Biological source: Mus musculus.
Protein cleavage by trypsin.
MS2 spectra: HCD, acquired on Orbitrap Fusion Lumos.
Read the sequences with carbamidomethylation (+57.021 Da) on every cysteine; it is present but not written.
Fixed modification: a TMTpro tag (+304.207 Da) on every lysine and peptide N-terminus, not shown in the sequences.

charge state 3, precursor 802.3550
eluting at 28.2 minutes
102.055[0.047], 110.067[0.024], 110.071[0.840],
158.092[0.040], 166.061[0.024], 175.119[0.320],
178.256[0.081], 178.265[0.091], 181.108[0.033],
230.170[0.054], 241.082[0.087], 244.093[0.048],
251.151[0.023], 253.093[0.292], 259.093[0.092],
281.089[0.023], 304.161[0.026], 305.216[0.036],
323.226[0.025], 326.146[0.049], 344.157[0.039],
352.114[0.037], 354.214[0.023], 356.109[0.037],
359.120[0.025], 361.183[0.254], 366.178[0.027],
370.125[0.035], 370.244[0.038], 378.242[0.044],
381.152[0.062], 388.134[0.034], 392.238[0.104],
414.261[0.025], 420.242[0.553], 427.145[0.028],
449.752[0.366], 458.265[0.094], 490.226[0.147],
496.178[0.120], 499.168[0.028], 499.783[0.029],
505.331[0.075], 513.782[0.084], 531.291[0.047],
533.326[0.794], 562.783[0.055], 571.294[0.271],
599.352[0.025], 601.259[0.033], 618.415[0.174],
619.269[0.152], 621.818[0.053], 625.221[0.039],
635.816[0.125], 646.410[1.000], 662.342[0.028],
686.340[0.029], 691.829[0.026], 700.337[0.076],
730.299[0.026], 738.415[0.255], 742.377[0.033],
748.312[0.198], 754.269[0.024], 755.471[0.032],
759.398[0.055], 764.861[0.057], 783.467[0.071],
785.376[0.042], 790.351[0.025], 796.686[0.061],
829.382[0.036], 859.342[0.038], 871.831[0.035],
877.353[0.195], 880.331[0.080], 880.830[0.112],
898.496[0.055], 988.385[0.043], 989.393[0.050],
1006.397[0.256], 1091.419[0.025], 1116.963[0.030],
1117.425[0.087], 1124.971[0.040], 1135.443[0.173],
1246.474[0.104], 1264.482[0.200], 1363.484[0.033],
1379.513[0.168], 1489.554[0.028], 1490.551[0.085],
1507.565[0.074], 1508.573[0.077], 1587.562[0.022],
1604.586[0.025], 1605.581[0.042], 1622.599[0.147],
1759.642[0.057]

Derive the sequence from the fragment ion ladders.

Neutral mass 2404.043 Da (precursor m/z 802.3550, 3+).

y ladder, read from the C-terminal end, beginning with water plus a proton (19.018):
y1 175.119: +156.101 = R
y2 304.161: +129.042 = tentatively E
y3 361.183: +57.022 = G
y4 490.226: +129.043 = E
y5 619.269: +129.043 = E
y6 748.312: +129.043 = E
y7 877.353: +129.041 = E
y8 1006.397: +129.044 = E
y9 1135.443: +129.046 = E
y10 1264.482: +129.039 = E
y11 1379.513: +115.031 = D
y12 1507.565: +128.052 = Q
y13 1622.599: +115.034 = D
y14 1759.642: +137.043 = H
From the last y ion to the whole peptide (MH+): 645.41 = a gap, left open

Beginning at a proton (1.007), read the b ions from the N-terminus:
b1 420.242: +419.235 = D with the terminal +304.21
b2 533.326: +113.084 = L/I
b3 646.410: +113.084 = L/I
b4 783.467: +137.057 = H
b5 898.496: +115.029 = D

Result: DLLHDQDEEEEEEEG<129.042>R, incomplete where a mass is shown. L stands for leucine or isoleucine, which have the same mass.

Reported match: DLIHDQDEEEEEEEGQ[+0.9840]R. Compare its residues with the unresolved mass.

The gap of 129.042 is Q[+0.9840], calculated 129.043.
Its calculated mass is 2404.047 Da, and the precursor gives 2404.043.

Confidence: 99%
Fragment annotation: 175.119 y1+, 304.161 y2+, 361.183 y3+, 490.226 y4+, 619.269 y5+, 748.312 y6+, 877.353 y7+, 1006.397 y8+, 1135.443 y9+, 1264.482 y10+, 1379.513 y11+, 1507.565 y12+, 1622.599 y13+, 1759.642 y14+, 880.331 y14++, 420.242 b1+, 533.326 b2+, 646.410 b3+, 783.467 b4+, 392.238 b4++, 898.496 b5+, 449.752 b5++, 513.782 b6++, 571.294 b7++, 635.816 b8++, 700.337 b9++, 764.861 b10++, 829.382 b11++, 158.092 y1-NH3+, 344.157 y3-NH3+, 601.259 y5-H2O+, 730.299 y6-H2O+, 859.342 y7-H2O+, 988.385 y8-H2O+, 1117.425 y9-H2O+, 1246.474 y10-H2O+, 1489.554 y12-H2O+, 1490.551 y12-NH3+, 1604.586 y13-H2O+, 1605.581 y13-NH3+, 562.783 b7-NH3++, 691.829 b9-NH3++, 505.331 a2+, 618.415 a3+, 755.471 a4+, 796.686 precursor-NH3+++, 241.082 EE-H2O internal, 244.093 DQ internal, 251.151 IH internal, 253.093 HD internal, 259.093 EE internal, 359.120 DQD internal, 366.178 IHD internal, 370.125 EEE-H2O internal, 381.152 HDQ internal, 388.134 EEE internal, 496.178 HDQD internal, 102.055 imm(E), 110.071 imm(H), 305.216 intact tag, 880.830 y14++ isotope, 989.393 y8-H2O+ isotope, 1508.573 y12+ isotope